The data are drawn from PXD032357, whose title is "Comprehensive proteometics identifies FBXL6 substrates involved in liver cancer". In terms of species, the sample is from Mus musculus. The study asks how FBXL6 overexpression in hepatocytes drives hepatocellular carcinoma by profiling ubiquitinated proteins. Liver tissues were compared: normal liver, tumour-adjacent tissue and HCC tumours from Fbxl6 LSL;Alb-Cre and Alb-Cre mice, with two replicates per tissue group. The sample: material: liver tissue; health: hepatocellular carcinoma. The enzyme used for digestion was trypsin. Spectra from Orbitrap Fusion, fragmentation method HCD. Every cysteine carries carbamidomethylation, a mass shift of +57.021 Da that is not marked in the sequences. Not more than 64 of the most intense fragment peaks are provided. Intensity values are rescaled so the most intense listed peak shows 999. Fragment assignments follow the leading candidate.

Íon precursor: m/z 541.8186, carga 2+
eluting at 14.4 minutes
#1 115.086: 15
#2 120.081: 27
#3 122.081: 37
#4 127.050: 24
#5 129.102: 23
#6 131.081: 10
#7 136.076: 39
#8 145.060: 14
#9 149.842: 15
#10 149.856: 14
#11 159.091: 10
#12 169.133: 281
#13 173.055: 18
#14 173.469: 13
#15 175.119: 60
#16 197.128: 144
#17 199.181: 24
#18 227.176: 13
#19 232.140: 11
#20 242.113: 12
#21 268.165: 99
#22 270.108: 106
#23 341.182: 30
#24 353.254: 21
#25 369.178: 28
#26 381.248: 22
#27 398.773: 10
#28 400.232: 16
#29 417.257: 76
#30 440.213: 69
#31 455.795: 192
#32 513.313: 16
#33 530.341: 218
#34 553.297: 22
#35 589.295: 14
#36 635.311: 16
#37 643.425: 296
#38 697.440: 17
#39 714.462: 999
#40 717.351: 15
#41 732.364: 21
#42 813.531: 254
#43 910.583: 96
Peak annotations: y_1+ +R = 175.119, y_2+ +K[+114.0429] = 417.257, y_3+ +L = 530.341, y_4+ +I = 643.425, y_5+ +A = 714.462, y_6+ +V = 813.531, y_7+ +P = 910.583, y_7++ = 455.795, y_8++ +D = 513.313, b_2+ +GD = 173.055, b_3+ +P = 270.108, b_4+ +V = 369.178, b_5+ +A = 440.213, b_6+ +I = 553.297, y_2-NH3+ = 400.232, y_5-NH3+ = 697.440, a_2+ = 145.060, a_3+ = 242.113, a_4+ = 341.182, internal PV-CO = 169.133, internal PV = 197.128, internal IL-CO = 199.181, internal IL = 227.176, internal PVA = 268.165, internal PVAI = 381.248
Hits:
1. GDPVAILK[+114.0429]R 0.99
Elemental formula: C47H83N15O14 | Intensity explained: 90% | Bonds covered: 8 of 8 | Taxon: Mus musculus | Order not fixed by the main ion series: none